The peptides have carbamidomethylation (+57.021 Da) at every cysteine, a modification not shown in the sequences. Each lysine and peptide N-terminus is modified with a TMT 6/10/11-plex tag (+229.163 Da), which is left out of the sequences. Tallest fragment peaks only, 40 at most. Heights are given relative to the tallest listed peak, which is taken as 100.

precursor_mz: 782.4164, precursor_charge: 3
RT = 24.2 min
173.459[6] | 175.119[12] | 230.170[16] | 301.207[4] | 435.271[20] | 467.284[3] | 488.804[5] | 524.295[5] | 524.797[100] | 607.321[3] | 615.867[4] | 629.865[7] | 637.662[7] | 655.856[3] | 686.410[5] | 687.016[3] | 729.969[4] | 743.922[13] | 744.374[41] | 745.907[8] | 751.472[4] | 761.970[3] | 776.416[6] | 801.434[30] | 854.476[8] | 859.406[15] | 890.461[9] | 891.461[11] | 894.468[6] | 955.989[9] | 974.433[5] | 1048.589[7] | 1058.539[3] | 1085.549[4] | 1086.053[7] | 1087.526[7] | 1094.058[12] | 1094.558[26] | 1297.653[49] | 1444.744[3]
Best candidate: AGSMKDPLLDDHGDFIR
ID confidence: confident
Elemental formula: C97[13C]8H167N25[15N]2O31S; Calculated monoisotopic mass: 2344.2251 Da; Mass error: +1.0 ppm; Bonds covered: 10 of 16; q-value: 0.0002; From protein: Unconventional myosin-VI (MYO6, Q9UM54); Protein positions: 303-319; Organism: Homo sapiens; Neutral mass: 2344.227 Da
Explained peaks: 175.119 = y1, 230.170 = cleaved tag, 301.207 = b1, 435.271 = y3, 467.284 = b5^2, 524.797 = b6^2, 607.321 = y5, 629.865 = b8^2, 686.410 = b9^2, 743.922 = b10^2, 744.374 = y6, 776.416 = precursor-H2O^3, 801.434 = b11^2, 859.406 = y7, 955.989 = b14^2, 974.433 = y8, 1048.589 = b6, 1087.526 = y9, 1297.653 = y11

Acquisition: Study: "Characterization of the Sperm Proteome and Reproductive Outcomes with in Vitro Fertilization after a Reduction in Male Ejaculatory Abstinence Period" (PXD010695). Sample species: Homo sapiens. Recorded for this sample: material: sperm from semen; clinical group: normal. The protease here was trypsin. Data were collected with HCD fragmentation on Orbitrap Fusion.